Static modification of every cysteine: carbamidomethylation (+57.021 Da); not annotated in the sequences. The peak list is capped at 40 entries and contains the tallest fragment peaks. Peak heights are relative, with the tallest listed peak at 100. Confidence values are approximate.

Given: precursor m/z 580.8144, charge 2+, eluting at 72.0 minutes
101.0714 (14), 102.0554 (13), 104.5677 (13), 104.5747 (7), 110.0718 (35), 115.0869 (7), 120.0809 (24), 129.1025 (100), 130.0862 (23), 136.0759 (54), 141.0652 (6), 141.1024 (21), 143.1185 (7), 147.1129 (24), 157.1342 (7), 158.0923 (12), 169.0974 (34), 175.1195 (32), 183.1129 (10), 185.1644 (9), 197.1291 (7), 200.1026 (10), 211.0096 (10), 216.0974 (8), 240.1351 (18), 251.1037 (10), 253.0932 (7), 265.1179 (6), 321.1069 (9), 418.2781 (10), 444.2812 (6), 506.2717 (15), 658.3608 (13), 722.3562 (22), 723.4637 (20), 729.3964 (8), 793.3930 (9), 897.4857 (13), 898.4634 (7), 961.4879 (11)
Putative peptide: KAPAAPSIM[Oxidation]MK (weak); KAPAAPSIMM[Oxidation]K (very weak)
The peaks do not settle the modification site.
Organism: Bordetella bronchiseptica | Neutral mass: 1159.614 Da
Fragment ions (first sequence): 129.10 y1-H2O | 130.09 y1-NH3 | 147.11 y1 | 183.11 b2-NH3 | 658.36 y6-CH4SO | 722.36 y6 | 729.40 y7-CH4SO | 793.39 y7 | 897.49 y9-CH4SO | 961.49 y9

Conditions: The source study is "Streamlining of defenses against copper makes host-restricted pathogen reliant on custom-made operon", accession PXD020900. Source organism: Bordetella bronchiseptica. Recorded for this sample: material: cells; medium: Stainer-Scholte medium. The digesting enzyme was trypsin. Mass spectrometer: Q Exactive.